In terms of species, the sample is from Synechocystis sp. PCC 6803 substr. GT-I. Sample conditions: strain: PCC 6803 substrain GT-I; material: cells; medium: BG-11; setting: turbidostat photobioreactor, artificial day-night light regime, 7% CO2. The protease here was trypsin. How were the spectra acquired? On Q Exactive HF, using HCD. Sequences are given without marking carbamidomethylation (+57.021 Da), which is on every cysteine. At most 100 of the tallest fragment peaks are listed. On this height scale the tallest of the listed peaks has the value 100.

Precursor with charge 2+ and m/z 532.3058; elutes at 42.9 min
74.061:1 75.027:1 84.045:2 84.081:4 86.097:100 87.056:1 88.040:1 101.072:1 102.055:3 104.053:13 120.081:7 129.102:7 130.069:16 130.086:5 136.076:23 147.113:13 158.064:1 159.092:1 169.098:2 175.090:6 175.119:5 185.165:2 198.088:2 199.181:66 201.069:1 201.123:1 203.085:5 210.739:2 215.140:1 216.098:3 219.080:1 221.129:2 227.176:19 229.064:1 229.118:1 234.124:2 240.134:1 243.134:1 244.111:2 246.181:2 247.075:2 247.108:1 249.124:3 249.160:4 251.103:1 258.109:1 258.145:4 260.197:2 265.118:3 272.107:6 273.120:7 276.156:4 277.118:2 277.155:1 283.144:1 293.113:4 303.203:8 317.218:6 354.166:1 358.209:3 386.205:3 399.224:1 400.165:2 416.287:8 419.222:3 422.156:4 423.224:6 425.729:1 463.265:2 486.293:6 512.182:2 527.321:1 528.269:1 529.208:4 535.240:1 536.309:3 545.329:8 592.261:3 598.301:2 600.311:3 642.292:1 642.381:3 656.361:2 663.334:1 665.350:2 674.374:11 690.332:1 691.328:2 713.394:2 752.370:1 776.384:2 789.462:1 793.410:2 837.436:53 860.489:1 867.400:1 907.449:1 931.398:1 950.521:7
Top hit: LLYEELGVK (confident)
Modifications: none
Formula: C50H82N10O15
Calculated mass: 1062.5961 Da
Mass error: +0.9 ppm
Intensity explained: 66%
Bonds covered: 8 of 8
Source protein: Sll1222 protein (sll1222, P74023)
Precursor neutral mass: 1062.597 Da
Residues whose order the peaks leave open: none
Matched peaks:
84.045,imm(E-H2O)
84.081,imm(K-NH3)
86.097,imm(L/I)
102.055,imm(E)
129.102,y1-H2O+
130.086,y1-NH3+
136.076,imm(Y)
147.113,y1+
199.181,a2+
215.140,internal EL-CO
227.176,b2+
243.134,internal EL
246.181,y2+
249.160,internal LY-CO
265.118,internal YE-CO
277.155,internal LY
293.113,internal YE
303.203,y3+
399.224,internal ELGV
416.287,y4+
419.222,y7++
422.156,internal YEE
527.321,y5-H2O+
535.240,internal LYEE
545.329,y5+
656.361,y6-H2O+
674.374,y6+
837.436,y7+
950.521,y8+